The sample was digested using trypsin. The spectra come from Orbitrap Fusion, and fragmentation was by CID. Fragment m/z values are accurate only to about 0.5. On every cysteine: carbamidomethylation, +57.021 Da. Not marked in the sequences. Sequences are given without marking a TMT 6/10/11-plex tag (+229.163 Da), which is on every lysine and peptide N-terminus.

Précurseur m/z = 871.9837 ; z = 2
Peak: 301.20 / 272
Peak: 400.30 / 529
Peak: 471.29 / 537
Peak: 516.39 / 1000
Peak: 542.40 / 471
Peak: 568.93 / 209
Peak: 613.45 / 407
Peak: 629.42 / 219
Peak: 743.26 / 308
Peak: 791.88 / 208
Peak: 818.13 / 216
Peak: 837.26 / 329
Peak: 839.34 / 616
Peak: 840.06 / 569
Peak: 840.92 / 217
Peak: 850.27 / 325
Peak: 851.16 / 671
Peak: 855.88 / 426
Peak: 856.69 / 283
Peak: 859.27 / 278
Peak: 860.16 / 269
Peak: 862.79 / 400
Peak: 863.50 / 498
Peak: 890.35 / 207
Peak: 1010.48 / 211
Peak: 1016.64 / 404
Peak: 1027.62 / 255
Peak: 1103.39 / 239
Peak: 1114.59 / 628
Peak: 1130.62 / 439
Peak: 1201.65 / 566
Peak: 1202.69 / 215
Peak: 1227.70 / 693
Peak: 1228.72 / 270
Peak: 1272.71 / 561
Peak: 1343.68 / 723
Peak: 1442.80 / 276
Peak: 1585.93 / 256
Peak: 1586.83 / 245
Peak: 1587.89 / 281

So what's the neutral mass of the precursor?
Mass (neutral) 1741.953 Da, computed as (m/z − 1.00728) × 2.

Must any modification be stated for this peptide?
No, there is none to report.

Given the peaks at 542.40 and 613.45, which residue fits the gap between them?
A residue mass of 71.04, that of alanine (A), matches the observed gap of 71.05.

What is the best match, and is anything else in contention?
AVAAANCINIPLMR
Certainty: 99%

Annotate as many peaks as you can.
301.20 b_1, 400.30 b_2, 471.29 b_3, 516.39 y_4, 542.40 b_4, 613.45 b_5, 629.42 y_5, 743.26 y_6, 862.79 precursor-H2O^2+, 1016.64 y_8, 1114.59 b_9, 1130.62 y_9, 1201.65 y_10, 1202.69 y_10 M+1, 1227.70 b_10, 1228.72 b_10 M+1, 1272.71 y_11, 1343.68 y_12, 1442.80 y_13